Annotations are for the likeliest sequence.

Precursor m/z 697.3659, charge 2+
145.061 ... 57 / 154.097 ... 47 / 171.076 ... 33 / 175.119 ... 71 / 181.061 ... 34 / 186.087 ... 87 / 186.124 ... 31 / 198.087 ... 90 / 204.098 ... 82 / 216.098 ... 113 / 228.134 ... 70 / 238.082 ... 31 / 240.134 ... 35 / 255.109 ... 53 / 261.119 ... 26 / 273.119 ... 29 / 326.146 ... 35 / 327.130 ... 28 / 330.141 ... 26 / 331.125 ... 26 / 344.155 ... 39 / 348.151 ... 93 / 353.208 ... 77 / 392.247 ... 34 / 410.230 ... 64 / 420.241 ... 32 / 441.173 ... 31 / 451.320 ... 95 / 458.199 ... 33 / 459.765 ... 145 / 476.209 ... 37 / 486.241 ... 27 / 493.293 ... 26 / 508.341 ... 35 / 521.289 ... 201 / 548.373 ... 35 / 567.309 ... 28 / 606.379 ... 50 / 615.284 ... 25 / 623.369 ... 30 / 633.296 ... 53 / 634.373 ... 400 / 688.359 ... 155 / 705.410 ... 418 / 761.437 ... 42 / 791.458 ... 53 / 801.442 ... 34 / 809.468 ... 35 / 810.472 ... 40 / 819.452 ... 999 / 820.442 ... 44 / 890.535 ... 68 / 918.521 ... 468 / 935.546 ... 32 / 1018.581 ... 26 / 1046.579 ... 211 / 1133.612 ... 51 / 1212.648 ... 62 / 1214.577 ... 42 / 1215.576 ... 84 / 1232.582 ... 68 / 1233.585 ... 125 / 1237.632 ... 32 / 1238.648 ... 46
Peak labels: 204.098 (y_2) | 261.119 (y_3) | 348.151 (y_4) | 476.209 (y_5) | 392.247 (b_1) | 521.289 (b_2) | 634.373 (b_3) | 705.410 (b_4) | 819.452 (b_5) | 918.521 (b_6) | 1046.579 (b_7) | 1133.612 (b_8) | 186.087 (y_2-H2O) | 330.141 (y_4-H2O) | 331.125 (y_4-NH3) | 458.199 (y_5-H2O) | 801.442 (b_5-H2O) | 493.293 (a_2) | 606.379 (a_3) | 791.458 (a_5) | 1018.581 (a_7) | 688.359 (precursor-H2O 2+) | 145.061 (internal SG) | 198.087 (internal QS-H2O) | 216.098 (internal QS) | 228.134 (internal VQ) | 255.109 (internal QSG-H2O) | 273.119 (internal QSG) | 344.155 (internal QSGA)
Suggested sequence: [+304.2071]-SEIANVQSGAN (0.99)
Modified residues: a TMTpro tag on the N-terminus | Share of listed intensity explained: 70% | Backbone bonds with an ion: 9 of 10 | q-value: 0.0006 | Protein: Reticulon-4 (Rtn4, Q99P72) | Position in protein: 870-880 | Organism: Mus musculus

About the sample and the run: Sample source (organism): Mus musculus. The peptides result from digestion with trypsin. Fragmented using HCD.